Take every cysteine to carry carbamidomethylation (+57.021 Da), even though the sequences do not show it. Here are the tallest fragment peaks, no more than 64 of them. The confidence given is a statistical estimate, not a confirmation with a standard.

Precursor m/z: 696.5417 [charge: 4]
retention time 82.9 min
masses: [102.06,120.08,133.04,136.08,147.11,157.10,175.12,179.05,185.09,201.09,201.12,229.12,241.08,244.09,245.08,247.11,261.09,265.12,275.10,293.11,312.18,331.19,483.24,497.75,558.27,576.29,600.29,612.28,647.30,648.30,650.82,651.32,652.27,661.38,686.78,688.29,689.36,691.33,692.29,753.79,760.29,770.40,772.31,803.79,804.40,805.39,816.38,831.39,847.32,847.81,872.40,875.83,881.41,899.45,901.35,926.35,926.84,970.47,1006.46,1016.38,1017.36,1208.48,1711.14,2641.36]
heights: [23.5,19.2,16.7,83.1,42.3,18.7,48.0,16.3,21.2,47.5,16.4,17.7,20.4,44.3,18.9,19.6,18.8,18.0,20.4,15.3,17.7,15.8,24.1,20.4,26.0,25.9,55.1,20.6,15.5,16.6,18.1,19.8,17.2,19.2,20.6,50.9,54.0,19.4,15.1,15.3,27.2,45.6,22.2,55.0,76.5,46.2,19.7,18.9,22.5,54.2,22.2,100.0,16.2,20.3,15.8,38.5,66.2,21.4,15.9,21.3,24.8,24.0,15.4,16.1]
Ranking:
#1 QRGFSLDQTGSSCEDVDECEGNHR: 99%
Mods: only the fixed ones; Formula: C108H167N37O46S2; Calculated monoisotopic mass: 2782.1307 Da; Precursor error: +2.5 ppm; Matched intensity: 40%; From protein: Fibrillin-1 (FBN1, P35555); Protein positions: 2553-2576; Residues whose order the peaks leave open: Q1-S5, C13-V16, G21-N22
Labelled peaks: 102.06: Imm-E, 120.08: Imm-F, 133.04: Imm-C(cam), 175.12: y1+, 312.18: y2+, 483.24: y4+, 558.27: b5-H2O+, 576.29: b5+, 612.28: y5+, 689.36: b6+, 692.29: prec-NH3++++, 760.29: y12++, 772.31: y6+, 803.79: y13++, 804.40: b7+, 847.32: y14++, 875.83: y15++, 901.35: y7+, 926.35: y16++, 926.84: y16++ M+1, 1016.38: y8+

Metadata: Sample organism: Homo sapiens. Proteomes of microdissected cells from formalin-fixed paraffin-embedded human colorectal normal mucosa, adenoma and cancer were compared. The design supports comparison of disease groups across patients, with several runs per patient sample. The sample: material: colorectal tissue, microdissected cells (FFPE); clinical group: adenoma. Ion dissociation was performed by HCD.